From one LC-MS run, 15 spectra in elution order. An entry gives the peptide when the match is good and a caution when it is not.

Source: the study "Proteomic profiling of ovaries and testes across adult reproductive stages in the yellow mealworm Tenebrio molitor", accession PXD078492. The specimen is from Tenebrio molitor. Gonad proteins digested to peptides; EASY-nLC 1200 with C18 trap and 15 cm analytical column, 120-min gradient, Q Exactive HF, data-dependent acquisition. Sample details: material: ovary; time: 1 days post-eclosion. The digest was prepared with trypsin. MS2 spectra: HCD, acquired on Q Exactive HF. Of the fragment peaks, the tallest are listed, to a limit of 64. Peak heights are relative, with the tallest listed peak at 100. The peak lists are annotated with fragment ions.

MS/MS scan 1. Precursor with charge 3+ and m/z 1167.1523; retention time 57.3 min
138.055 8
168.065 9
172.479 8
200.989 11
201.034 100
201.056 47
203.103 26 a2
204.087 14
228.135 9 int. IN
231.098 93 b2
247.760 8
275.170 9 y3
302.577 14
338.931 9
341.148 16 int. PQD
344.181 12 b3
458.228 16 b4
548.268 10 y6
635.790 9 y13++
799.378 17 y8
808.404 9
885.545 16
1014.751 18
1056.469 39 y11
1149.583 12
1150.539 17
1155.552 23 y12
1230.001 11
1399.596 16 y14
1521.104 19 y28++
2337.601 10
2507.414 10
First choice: TEINPQDNEDENENENDVEDVGAENHSGEAGK picked at isotope +1 [strong]
Molecular formula: C137H208N42O66 | Matched intensity: 49%

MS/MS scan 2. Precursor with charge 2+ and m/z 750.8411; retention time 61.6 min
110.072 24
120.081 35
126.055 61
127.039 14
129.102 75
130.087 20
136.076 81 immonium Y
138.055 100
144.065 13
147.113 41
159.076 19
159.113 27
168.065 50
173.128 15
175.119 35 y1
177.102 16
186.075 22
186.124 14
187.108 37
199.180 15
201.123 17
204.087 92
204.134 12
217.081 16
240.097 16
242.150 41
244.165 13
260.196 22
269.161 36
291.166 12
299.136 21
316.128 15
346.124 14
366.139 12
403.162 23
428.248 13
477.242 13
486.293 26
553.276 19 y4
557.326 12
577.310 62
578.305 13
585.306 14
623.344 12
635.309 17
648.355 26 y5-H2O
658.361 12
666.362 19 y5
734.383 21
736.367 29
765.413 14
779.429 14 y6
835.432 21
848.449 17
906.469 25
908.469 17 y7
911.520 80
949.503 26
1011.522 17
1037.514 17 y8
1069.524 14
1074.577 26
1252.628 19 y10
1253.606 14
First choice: SC(+57.02)SQEEILSQYR picked at isotope +1 [moderate]; else SC(+57.02)SQ(+0.98)EEILSQYR [very weak]

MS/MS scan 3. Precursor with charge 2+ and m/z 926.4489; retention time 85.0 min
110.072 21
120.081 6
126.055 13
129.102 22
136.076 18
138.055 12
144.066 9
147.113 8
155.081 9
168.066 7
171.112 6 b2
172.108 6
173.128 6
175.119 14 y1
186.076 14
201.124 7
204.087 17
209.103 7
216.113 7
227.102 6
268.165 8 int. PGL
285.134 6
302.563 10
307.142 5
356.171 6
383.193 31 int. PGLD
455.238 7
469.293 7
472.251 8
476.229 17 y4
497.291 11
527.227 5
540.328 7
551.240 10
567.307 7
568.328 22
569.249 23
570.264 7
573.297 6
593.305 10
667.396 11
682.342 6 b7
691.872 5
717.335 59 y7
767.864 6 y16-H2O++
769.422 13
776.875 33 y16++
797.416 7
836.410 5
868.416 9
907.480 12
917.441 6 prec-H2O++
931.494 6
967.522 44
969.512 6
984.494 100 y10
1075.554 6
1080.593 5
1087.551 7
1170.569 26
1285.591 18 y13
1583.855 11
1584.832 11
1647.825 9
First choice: LGEPGLDGEPGLP(+15.99)GAP(+15.99)GMR [very weak]

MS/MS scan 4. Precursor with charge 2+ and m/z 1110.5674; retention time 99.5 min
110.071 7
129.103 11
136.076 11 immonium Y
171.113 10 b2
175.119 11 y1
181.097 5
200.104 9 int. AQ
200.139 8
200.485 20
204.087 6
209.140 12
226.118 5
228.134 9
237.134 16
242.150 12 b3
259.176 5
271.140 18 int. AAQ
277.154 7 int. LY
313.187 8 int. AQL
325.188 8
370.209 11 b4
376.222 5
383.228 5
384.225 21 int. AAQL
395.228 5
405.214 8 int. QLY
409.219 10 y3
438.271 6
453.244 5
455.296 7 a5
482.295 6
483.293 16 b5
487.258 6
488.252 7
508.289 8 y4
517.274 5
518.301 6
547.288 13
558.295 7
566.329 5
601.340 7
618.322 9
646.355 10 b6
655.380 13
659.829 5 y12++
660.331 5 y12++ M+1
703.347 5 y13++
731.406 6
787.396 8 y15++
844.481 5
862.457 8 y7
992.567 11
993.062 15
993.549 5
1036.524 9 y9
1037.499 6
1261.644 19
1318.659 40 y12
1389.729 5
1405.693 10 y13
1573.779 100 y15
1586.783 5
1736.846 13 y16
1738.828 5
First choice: VAAQLYPASPGQSSPAWVAYR picked at isotope +1 [very strong]
Molecular formula: C102H151N27O29 | Matched intensity: 55%

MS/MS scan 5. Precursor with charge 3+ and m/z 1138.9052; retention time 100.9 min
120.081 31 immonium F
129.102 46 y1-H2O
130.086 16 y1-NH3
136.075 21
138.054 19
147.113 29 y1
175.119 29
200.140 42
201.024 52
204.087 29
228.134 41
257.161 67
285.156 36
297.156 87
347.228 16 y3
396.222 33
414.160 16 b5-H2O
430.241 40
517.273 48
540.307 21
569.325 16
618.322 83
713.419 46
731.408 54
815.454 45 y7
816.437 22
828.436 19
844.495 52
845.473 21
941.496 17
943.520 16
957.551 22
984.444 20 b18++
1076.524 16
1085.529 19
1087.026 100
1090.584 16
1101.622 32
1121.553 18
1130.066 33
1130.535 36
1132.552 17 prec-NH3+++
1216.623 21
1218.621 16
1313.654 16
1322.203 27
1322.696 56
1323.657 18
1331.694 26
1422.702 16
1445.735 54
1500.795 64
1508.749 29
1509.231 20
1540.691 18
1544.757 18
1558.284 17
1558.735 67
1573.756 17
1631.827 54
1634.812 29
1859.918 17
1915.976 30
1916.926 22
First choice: DAGSTVSFDKDRFQANLDVQQFKPEEITVK picked at isotope +2 [weak]

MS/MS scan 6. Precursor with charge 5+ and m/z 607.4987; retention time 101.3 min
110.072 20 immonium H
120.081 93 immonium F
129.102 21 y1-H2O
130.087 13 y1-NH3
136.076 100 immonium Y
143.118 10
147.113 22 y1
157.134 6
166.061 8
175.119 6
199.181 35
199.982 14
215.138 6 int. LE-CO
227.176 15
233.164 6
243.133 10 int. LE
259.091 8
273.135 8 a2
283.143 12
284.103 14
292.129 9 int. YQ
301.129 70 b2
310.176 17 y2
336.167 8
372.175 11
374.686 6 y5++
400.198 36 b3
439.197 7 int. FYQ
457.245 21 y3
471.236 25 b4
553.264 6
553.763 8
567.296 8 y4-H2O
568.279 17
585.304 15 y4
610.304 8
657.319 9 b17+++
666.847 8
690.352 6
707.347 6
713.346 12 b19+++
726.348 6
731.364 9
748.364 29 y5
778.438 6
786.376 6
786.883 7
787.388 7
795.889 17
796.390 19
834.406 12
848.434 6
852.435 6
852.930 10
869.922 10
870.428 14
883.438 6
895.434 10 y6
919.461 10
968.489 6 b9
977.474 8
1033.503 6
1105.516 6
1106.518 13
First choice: YHVAPSALEHYETSLRDPAFYQFYK picked at isotope +1 [very strong]
Molecular formula: C143H198N34O40 | Matched intensity: 59%

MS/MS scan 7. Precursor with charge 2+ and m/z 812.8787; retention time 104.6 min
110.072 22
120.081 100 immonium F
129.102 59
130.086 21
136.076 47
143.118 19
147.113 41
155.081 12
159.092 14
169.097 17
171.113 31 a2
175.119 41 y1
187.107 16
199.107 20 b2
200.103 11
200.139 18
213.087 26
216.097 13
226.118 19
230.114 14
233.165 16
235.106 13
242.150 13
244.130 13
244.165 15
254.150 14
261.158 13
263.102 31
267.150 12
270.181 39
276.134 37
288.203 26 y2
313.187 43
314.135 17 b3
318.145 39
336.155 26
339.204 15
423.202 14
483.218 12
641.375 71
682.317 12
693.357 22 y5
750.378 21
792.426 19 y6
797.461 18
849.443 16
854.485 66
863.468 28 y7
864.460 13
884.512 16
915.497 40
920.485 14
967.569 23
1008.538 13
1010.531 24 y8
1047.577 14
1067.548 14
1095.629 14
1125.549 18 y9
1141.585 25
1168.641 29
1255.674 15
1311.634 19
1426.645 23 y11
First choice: TPDE(+57.02)DFAVFEEIR [moderate]

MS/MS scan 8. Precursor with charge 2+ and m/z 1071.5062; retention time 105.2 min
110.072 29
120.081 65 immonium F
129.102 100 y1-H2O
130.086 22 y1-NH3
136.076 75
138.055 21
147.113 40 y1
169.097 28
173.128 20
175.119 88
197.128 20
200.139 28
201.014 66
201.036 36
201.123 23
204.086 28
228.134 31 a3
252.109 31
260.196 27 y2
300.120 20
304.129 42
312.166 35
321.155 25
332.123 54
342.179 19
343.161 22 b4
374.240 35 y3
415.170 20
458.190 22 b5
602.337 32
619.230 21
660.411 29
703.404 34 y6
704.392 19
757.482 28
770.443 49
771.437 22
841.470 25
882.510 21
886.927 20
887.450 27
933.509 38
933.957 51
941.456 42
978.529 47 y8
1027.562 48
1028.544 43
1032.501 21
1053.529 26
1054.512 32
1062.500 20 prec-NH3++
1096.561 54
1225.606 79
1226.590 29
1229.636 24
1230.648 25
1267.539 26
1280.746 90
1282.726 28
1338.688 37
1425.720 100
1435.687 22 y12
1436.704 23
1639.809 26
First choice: TGPSDTFNDEVFQSEINLK picked at isotope +1 [strong]
Molecular formula: C93H141N23O35 | Matched intensity: 21%

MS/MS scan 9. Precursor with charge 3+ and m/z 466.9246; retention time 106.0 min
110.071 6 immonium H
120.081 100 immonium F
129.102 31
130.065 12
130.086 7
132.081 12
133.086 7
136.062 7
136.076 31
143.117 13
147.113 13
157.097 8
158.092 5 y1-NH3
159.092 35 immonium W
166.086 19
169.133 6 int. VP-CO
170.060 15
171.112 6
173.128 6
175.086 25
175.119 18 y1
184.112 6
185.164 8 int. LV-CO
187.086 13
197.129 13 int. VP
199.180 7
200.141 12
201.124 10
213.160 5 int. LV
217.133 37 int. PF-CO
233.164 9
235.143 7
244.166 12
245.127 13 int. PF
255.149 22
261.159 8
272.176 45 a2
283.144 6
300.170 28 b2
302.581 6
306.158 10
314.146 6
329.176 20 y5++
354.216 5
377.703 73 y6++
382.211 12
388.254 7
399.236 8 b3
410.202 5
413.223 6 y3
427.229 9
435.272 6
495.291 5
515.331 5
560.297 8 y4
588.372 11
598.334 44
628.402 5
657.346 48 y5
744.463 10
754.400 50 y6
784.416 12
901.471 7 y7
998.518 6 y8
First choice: WLVPFPPFHTR picked at isotope +2 [very strong]
Molecular formula: C71H97N17O13 | Matched intensity: 53%

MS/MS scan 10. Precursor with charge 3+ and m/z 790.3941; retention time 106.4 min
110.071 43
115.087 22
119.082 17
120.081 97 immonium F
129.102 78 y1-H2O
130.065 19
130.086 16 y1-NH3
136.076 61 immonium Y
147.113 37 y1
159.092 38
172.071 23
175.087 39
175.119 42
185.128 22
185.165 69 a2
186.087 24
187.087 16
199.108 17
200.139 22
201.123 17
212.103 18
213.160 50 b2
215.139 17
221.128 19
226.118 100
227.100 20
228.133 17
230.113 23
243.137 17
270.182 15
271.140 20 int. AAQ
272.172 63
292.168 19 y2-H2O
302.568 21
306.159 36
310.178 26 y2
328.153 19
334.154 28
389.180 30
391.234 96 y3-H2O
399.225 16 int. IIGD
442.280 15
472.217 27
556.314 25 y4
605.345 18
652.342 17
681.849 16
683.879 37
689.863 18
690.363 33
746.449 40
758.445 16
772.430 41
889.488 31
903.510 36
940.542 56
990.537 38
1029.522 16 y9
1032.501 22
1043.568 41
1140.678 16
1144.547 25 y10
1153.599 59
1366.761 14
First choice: VIIGDINDNAAQDGSSEIFVYK picked at isotope +1 [strong]
Molecular formula: C104H162N26O37 | Matched intensity: 32%

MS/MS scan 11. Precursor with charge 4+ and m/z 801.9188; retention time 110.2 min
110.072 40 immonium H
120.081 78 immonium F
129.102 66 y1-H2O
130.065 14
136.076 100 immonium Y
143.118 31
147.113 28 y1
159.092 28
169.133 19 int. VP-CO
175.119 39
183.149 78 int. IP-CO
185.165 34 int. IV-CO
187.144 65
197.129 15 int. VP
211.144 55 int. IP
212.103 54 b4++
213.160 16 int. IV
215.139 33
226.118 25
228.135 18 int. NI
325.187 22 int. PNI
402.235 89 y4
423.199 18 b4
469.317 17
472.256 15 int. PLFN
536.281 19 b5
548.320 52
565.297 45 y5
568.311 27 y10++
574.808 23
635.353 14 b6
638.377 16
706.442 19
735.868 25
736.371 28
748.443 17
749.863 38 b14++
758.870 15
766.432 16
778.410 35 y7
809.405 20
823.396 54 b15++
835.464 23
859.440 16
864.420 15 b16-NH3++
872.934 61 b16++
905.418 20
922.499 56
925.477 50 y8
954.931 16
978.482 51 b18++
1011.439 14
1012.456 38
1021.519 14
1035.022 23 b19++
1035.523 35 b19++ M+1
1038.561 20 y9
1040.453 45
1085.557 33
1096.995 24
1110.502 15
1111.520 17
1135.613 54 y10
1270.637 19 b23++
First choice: IDGHIVHMNSISGHFVPNIPLFNVYPASK picked at isotope +1 [very strong]
Molecular formula: C148H223N39O39S | Matched intensity: 62%

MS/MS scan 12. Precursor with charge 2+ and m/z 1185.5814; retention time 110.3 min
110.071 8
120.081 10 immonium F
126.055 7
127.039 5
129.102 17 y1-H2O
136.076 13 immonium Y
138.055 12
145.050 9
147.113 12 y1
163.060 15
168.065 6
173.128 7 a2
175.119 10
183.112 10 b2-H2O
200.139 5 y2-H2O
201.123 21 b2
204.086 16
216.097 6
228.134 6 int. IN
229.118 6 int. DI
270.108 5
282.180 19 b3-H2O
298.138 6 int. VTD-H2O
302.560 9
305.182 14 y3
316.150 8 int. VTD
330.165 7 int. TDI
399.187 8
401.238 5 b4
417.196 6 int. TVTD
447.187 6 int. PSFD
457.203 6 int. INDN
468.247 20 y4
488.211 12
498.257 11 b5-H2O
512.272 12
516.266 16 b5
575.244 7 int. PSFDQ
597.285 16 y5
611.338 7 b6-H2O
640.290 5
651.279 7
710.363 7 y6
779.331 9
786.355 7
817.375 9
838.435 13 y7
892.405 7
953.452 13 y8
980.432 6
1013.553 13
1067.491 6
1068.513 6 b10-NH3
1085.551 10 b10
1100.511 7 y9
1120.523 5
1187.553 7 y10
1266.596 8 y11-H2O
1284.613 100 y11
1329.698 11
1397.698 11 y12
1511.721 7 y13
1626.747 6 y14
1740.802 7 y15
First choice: VTVTDINDNLPSFDQLEYSAK picked at isotope +1 [very strong]
Molecular formula: C104H161N25O38 | Matched intensity: 67%

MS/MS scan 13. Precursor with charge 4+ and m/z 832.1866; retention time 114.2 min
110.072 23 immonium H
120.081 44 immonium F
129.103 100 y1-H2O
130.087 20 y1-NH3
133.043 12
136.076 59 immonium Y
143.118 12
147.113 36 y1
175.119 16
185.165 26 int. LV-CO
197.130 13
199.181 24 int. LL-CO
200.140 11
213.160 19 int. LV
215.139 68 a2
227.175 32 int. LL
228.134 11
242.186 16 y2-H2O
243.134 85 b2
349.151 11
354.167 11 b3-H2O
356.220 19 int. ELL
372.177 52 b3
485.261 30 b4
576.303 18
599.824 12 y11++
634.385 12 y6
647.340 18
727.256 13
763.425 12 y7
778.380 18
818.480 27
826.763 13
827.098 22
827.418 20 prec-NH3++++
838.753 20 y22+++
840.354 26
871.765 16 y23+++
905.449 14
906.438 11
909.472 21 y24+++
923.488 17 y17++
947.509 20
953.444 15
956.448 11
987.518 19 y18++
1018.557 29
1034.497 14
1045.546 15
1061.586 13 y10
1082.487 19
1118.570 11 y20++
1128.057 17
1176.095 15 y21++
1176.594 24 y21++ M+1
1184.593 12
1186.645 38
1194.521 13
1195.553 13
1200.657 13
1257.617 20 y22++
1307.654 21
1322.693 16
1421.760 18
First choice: LEELLLVYDFDKGPHQIDHNALESLSSLK picked at isotope +2 [very strong]
Molecular formula: C150H235N37O48 | Matched intensity: 62%

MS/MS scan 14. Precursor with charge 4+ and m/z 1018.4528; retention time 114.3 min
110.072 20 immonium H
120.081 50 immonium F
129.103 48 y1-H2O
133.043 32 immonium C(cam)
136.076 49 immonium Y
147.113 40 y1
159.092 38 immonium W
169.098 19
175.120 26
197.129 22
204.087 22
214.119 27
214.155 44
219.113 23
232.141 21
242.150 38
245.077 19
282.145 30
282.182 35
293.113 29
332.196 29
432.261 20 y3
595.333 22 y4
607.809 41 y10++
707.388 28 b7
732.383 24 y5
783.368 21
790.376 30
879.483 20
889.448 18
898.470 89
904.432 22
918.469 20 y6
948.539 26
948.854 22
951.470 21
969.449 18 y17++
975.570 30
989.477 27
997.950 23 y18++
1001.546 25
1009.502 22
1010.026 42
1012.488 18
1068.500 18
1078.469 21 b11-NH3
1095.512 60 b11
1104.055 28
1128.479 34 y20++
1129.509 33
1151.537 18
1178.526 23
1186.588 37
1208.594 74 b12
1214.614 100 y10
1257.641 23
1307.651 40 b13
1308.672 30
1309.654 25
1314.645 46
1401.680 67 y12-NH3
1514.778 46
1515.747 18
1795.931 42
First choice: GSINVHVSADDLVSC(+57.02)C(+57.02)VTC(+57.02)GMGC(+57.02)NGGFPGAAWHYWVK picked at isotope +2 [strong]
Molecular formula: C175H258N50O53S5 | Matched intensity: 42%

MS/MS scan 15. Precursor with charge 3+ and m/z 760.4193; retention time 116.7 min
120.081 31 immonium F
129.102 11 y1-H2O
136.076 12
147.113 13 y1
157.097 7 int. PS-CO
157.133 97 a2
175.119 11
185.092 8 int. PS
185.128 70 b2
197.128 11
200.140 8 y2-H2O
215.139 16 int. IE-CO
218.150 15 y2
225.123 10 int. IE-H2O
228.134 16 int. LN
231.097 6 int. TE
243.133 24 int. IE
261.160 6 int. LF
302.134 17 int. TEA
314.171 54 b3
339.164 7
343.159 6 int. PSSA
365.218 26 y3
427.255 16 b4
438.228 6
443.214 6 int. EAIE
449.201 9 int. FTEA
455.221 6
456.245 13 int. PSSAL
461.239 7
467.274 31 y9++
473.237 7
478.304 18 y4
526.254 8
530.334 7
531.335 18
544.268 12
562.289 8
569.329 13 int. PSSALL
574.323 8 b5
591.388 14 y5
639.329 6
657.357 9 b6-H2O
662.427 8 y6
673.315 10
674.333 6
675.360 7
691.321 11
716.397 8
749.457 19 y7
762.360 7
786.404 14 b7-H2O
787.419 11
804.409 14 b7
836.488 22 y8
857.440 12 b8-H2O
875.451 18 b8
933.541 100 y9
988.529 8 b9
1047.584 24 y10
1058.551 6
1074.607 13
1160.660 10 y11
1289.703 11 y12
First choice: AIELFTEAIELNPSSALLFAK picked at isotope +2 [very strong]
Molecular formula: C106H169N23O32 | Matched intensity: 80%